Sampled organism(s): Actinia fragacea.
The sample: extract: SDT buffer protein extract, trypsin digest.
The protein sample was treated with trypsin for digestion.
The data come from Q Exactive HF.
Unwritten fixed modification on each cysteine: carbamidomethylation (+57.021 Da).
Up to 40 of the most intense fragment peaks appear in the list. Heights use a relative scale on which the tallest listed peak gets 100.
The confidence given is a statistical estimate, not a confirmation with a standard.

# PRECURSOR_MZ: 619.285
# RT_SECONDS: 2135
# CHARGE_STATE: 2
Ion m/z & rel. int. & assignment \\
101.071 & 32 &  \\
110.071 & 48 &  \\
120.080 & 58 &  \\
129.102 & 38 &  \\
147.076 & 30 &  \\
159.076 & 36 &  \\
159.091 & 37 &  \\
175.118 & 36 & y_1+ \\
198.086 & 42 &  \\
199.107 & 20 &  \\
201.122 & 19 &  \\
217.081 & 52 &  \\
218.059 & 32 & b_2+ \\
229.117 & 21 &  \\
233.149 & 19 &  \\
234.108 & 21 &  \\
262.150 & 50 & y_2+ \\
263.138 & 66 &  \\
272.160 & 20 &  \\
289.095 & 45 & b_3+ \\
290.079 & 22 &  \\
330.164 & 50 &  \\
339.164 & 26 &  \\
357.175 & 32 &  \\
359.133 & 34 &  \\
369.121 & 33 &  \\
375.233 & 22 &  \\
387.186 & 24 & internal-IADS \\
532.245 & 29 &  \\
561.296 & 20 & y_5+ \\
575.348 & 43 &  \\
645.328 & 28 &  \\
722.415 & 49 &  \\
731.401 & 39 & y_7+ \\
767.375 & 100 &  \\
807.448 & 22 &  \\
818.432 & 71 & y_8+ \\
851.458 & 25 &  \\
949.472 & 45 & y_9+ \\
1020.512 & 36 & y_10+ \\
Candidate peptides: {"GCAMSGLIADSR": "high"}
Mods: only the fixed ones | Molecular formula: C48H84N16O18S2 | Monoisotopic mass: 1236.5591 Da | Explained intensity: 27% | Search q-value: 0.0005 | Protein match: Proteasome subunit alpha type (LOC116305451, A0A6P8IZM9) | Residues: 75-86 | Termini: one end was not made by the enzyme | Order taken from the database: G1-C2, G6-L7, I8-D10